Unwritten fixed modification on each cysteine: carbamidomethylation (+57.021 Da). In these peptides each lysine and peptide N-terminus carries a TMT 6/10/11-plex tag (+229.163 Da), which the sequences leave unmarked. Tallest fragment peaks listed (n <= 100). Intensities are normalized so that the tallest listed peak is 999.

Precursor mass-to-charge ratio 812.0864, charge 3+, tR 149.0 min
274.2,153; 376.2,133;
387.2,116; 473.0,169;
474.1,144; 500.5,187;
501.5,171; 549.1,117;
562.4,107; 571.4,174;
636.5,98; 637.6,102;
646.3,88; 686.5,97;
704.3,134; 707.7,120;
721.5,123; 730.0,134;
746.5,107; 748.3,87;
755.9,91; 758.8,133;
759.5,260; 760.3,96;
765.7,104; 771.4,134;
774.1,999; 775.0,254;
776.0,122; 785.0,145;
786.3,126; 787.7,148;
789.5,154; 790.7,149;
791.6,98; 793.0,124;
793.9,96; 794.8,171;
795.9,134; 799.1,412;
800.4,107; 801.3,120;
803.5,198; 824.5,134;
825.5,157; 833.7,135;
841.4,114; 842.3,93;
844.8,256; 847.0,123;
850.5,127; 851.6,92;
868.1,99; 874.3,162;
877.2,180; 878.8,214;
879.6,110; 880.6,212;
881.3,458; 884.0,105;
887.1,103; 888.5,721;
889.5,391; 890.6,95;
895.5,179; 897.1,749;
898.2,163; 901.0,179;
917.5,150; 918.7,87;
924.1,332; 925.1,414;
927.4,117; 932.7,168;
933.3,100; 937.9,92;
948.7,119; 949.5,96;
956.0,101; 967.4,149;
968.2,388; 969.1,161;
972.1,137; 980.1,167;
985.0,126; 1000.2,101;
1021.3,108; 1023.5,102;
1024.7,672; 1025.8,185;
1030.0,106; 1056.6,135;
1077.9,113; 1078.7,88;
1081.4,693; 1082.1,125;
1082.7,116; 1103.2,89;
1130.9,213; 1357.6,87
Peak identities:
y2 +VR: 274.2
y3 +I: 387.2
y4 +L: 500.5
y5 +A: 571.4
y7 +FA: 789.5
y8 +Q: 917.5
y13^2: 774.1
b4: 646.3
b6 +LE: 888.5
b8 +PA: 1056.6
b10 +DW: 1357.6
b13^2 +CQF: 897.1
b14^2 +A: 932.7
b15^2 +A: 968.2
b16^2 +L: 1024.7
b17^2 +I: 1081.4
b18^2 +V: 1130.9
b5 or b11^2: 759.5
b6 13C: 889.5
y8 13C: 918.7
Matches:
* VMDALEPADWCQFAALIVR (0.90)
Modified residues: only the fixed ones; Precursor error: -0.6 ppm; Intensity explained: 36%; Bonds covered: 12 of 18; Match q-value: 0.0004; Protein: Interleukin-1 receptor-associated kinase 1 (IRAK1, P51617); Measured neutral mass: 2433.237 Da; Order not fixed by the main ion series: V1-A4, L5-E6, P7-A8, D9-W10

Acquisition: Sample source (organism): Homo sapiens. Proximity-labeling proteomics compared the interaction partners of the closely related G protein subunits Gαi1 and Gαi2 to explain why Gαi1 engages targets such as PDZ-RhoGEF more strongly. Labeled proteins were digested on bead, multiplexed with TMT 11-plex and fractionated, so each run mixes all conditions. Proteolysis was carried out with trypsin. Acquisition details: instrument Orbitrap Fusion, fragmentation CID. Expect fragment mass errors of up to 0.5 m/z.